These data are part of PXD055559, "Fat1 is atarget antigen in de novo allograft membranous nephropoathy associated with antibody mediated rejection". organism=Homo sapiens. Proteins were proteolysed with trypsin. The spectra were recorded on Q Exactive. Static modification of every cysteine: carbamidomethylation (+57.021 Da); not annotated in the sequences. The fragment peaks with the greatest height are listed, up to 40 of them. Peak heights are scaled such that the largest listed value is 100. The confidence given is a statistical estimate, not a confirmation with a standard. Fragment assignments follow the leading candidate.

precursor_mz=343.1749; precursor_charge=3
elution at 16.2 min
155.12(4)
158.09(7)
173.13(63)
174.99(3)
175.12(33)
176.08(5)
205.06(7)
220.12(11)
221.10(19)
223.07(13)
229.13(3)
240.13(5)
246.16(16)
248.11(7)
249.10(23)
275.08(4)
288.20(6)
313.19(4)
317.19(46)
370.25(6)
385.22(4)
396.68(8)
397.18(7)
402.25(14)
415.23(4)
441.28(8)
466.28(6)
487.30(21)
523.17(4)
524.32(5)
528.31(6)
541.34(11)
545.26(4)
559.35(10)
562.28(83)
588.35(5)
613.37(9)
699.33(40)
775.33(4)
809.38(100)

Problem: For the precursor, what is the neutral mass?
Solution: Result 1026.503 Da; calc: (m/z − 1.00728) × 3.

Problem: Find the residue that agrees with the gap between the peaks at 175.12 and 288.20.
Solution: The two peaks differ by 113.08; this matches leucine or isoleucine (L/I), residue mass 113.08.

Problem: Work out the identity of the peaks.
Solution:
- y1 +R, 175.12
- y2 +I, 288.20
- y3 +N, 402.25
- y4 +C, 562.28
- y5 +H, 699.33
- y1-NH3, 158.09
- y3-NH3, 385.22
- a2, 173.13

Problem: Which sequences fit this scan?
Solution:
* SIQHCNIR	99%